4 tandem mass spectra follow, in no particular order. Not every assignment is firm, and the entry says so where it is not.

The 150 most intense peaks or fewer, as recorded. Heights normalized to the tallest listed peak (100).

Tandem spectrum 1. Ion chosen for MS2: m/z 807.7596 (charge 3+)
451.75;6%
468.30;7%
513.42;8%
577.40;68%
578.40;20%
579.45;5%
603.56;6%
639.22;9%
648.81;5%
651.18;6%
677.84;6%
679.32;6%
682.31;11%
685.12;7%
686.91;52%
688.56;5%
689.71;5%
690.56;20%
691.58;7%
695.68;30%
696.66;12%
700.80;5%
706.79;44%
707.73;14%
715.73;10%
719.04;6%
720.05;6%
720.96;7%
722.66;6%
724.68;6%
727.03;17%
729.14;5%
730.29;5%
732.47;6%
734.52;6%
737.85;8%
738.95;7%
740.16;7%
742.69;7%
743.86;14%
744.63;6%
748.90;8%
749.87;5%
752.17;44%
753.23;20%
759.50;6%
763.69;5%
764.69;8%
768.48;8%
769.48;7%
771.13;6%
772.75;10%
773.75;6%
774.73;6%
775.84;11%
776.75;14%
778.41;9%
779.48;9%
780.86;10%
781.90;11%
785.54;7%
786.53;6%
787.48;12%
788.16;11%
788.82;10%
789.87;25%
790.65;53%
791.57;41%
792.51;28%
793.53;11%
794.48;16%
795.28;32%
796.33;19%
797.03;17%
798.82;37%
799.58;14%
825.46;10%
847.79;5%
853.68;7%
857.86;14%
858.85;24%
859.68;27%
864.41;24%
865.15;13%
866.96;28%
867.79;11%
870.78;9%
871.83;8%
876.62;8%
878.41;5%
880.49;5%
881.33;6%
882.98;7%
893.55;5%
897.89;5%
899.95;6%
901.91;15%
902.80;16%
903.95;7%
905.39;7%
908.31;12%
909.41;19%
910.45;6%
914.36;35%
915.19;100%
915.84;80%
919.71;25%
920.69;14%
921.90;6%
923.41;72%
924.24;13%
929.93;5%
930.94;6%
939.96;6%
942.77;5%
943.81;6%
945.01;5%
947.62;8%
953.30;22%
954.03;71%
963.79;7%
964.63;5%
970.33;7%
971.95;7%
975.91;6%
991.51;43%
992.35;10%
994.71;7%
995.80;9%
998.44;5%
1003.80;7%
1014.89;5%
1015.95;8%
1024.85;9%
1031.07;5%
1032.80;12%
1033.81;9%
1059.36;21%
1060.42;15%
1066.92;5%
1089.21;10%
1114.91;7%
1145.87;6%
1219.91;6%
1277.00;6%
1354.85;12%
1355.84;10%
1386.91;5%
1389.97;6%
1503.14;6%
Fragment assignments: none made
Best match: unknown

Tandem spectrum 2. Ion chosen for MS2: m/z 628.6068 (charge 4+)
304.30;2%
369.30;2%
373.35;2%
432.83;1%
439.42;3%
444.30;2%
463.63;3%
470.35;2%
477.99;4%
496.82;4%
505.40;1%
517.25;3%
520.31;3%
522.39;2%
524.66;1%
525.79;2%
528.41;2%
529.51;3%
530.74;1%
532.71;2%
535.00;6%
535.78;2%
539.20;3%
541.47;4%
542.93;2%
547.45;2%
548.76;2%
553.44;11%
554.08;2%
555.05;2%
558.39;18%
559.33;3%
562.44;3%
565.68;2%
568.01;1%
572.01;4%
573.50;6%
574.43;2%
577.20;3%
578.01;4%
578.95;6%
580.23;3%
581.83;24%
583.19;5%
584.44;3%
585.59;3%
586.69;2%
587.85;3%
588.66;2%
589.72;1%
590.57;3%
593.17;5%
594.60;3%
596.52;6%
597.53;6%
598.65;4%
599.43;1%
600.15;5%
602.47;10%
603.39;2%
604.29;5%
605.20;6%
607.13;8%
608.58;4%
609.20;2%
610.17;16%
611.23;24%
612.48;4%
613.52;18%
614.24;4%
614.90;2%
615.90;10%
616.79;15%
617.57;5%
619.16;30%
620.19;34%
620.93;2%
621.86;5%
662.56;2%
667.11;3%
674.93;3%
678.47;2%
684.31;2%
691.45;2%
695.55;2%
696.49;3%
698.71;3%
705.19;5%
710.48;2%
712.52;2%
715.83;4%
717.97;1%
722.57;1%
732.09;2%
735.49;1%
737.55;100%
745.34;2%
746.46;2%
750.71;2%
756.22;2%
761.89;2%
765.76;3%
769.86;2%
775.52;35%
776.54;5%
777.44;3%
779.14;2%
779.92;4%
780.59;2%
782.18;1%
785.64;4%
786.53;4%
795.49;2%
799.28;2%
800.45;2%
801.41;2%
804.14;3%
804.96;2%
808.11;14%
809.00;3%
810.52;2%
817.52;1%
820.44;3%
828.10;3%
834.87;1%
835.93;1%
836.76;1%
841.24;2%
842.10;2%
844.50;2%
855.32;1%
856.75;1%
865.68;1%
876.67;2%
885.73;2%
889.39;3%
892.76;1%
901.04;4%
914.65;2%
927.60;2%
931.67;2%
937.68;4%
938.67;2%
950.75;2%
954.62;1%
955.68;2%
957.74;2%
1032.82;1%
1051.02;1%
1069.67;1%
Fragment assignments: none made
Best match: none found

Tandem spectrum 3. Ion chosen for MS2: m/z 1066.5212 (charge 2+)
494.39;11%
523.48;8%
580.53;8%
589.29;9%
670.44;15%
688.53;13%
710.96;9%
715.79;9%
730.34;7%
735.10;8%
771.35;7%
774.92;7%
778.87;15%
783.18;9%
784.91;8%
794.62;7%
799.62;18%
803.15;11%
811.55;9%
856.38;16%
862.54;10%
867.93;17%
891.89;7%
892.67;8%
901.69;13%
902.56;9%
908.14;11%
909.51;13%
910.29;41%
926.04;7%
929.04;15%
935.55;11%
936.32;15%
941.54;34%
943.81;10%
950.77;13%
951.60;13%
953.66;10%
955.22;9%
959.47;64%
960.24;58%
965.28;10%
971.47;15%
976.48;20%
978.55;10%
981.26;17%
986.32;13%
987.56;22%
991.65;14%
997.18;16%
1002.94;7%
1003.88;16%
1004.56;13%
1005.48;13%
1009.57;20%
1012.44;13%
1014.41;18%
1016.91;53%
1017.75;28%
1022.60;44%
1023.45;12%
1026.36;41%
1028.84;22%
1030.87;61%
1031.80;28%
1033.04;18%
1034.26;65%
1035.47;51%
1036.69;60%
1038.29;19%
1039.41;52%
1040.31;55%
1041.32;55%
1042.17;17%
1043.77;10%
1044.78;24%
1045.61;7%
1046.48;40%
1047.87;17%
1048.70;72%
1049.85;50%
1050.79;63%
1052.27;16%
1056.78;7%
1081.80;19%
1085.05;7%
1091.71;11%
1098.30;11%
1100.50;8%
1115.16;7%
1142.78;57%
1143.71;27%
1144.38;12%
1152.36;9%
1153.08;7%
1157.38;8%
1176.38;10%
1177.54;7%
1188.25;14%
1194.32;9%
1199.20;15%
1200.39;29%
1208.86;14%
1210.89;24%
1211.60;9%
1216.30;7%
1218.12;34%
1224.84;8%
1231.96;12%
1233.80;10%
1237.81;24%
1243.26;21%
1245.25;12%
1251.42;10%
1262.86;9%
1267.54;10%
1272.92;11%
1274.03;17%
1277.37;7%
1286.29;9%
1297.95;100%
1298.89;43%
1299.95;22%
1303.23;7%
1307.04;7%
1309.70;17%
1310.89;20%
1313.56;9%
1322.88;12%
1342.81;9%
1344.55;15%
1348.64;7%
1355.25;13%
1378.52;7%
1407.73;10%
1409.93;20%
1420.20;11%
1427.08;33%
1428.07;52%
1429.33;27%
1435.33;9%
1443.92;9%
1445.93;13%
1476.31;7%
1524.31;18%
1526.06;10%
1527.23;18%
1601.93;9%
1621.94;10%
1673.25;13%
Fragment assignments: 1297.95 [y12] | 1298.89 [y12 M+1] | 1046.48 [b10] | 1427.08 [y13] | 688.53 [b7-H2O] | 494.39 [b5] | 1526.06 [y14] | 1601.93 [b15] | 589.29 [b6-H2O]
Best match: TAM[Oxidation]SSLVEPNQNEALAVDAR (prob. 0.25) or ESVGNSVDAGANSVGRAEEKR (prob. 0.10)
More than one peptide fits the precursor and some of the fragments.

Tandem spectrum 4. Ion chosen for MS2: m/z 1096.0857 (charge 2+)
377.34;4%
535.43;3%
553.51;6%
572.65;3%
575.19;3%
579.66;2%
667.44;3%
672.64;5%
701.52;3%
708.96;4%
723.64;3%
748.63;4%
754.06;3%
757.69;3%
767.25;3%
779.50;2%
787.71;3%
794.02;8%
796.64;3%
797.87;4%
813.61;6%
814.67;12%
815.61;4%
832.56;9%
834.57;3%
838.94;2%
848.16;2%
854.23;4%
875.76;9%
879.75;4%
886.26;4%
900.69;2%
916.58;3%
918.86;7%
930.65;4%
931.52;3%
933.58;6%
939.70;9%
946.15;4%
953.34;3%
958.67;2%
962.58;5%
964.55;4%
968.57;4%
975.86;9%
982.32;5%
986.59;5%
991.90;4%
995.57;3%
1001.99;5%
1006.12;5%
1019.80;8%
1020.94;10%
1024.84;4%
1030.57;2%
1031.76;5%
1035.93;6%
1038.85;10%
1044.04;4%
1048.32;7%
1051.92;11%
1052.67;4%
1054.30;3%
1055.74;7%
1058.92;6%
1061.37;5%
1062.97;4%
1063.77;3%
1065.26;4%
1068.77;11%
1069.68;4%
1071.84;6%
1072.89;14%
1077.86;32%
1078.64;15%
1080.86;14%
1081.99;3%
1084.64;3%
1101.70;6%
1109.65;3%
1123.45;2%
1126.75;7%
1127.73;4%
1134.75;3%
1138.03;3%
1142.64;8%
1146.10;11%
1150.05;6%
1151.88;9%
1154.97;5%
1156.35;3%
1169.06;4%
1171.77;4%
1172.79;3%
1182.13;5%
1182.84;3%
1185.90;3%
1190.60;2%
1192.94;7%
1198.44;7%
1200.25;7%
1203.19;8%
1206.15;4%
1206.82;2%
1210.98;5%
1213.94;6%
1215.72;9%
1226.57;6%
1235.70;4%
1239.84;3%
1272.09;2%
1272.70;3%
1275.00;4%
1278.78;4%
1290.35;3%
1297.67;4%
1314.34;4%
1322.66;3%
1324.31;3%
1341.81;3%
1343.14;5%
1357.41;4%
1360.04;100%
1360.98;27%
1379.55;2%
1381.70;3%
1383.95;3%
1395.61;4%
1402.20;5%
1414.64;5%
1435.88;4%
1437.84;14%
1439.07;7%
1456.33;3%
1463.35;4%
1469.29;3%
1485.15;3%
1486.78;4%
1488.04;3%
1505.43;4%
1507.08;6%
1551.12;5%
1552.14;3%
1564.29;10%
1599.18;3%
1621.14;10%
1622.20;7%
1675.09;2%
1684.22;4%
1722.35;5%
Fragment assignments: 1360.04 [y13] | 1360.98 [y13 M+1] | 814.67 [b9-H2O] | 1564.29 [y15] | 1621.14 [y16] | 832.56 [b9] | 1019.80 [y9] | 918.86 [y8] | 1622.20 [y16 M+1] | 553.51 [b6-H2O] | 1507.08 [y14] | 748.63 [y6] | 815.61 [b9-H2O M+1]
Best match: ELGGLTGGFPGGETGLIDFLLK (prob. 0.95)
Molecular formula: C101H159N23O31; Mass error: -0.2 ppm; Cleavages seen: 7 of 21; Protein match: Uncharacterized protein (SELMODRAFT_413659, D8RPT2); Residues whose order the peaks leave open: E1-T6, P10-E13, G15-L16, I17-K22

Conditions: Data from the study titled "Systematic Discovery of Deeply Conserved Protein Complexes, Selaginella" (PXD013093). The sample was sourced from Selaginella moellendorffii. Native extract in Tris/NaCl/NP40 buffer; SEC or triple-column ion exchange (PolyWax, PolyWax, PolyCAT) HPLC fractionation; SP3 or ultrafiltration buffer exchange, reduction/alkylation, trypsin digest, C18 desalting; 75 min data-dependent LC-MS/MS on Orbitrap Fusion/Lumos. The sample: run type: fraction series; material: green tissue; extract: native protein extract, size exclusion chromatography; fraction: SEC fraction 05. The peptides come from proteins digested with trypsin. Instrument used: Orbitrap Fusion Lumos. The fragment scans are low resolution (about ±0.5 m/z).